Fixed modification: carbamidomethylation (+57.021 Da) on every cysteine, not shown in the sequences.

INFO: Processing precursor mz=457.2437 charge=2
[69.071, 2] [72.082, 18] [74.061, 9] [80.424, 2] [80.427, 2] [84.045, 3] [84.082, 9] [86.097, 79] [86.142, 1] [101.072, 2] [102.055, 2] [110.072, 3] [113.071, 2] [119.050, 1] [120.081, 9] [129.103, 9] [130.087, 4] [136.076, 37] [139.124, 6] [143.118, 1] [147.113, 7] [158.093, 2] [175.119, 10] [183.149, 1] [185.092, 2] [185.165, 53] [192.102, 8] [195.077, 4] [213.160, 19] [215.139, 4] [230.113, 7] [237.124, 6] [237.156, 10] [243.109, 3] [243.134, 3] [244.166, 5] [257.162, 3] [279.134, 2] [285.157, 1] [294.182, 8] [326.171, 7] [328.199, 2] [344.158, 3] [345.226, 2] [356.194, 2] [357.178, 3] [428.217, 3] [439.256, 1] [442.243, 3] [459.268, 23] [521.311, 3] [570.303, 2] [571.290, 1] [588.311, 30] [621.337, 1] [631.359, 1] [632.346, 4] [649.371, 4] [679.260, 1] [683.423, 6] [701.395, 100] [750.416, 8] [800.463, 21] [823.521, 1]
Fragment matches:
m/z 74.061: imm. T
m/z 84.045: imm. Q-NH3
m/z 84.082: imm. K-NH3
m/z 86.097: imm. L/I
m/z 101.072: imm. Q
m/z 120.081: imm. F
m/z 129.103: y1-H2O
m/z 130.087: y1-NH3
m/z 136.076: imm. Y
m/z 147.113: y1
m/z 237.124: a2
m/z 294.182: y2
m/z 344.158: int TQN
m/z 356.194: int QNI
m/z 521.311: y4
m/z 632.346: y5-NH3
m/z 649.371: y5
m/z 750.416: y6
Likeliest peptide: YTQNIFK, 0.99
Modified residues: none | Cleavages seen: 5 of 6 | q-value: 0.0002 | From protein: DUF1361 domain-containing protein (FUT82_09830, A0A0B7GSY0)
Probably mixed in: IVLENAVR, 2+, precursor 457.28. Ions: y1 175.119, b2 213.160, y3 345.226, y4 459.268, y5 588.311, y6 701.395, y7 800.463

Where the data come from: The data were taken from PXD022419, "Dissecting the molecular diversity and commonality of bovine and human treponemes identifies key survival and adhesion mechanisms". Recorded for this sample: organism: Treponema phagedenis; material: cell pellet. Protein cleavage by trypsin. Data acquired on Q Exactive.